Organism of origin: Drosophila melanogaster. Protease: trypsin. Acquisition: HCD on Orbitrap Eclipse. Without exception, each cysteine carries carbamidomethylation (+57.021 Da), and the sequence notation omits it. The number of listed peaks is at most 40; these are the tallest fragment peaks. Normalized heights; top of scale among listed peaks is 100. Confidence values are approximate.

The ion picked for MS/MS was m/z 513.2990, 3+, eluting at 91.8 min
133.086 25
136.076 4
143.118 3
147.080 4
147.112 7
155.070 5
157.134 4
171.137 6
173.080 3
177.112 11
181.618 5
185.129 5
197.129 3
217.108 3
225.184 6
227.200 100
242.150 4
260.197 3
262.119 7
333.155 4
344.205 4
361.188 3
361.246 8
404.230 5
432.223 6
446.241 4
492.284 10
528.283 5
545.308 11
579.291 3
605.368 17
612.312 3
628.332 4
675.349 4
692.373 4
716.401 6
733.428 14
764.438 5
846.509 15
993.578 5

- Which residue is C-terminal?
  Lysine, i.e. K.

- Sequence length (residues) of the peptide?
  It contains 13 residues.

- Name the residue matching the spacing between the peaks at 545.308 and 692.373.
  The gap amounts to 147.065; the matching residue is phenylalanine (F) at residue mass 147.068.

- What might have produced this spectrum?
  IAFNVFLQLMTIK
Posterior probability: 99%
Alternative assignments: none close

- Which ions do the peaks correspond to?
  147.112: y1, 157.134: a2, 185.129: b2, 260.197: y2, 333.155: int. AFN, 361.188: int. FNV, 361.246: y3, 432.223: int. AFNV, 446.241: b4, 492.284: y4, 528.283: b5-NH3, 545.308: b5, 605.368: y5, 675.349: b6-NH3, 692.373: b6, 716.401: y6-NH3, 733.428: y6, 846.509: y7, 993.578: y8

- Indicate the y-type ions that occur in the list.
  y1, y2, y3, y4, y5, y6, y7 and y8.

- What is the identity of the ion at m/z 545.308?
  m/z 545.308 is labelled b5, which refers to the first 5 residues (IAFNV), charge 1+.

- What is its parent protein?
  RE19335p (CG17493, Q8SXJ8), residues 187 to 199; number of other genes with the same peptide: 1.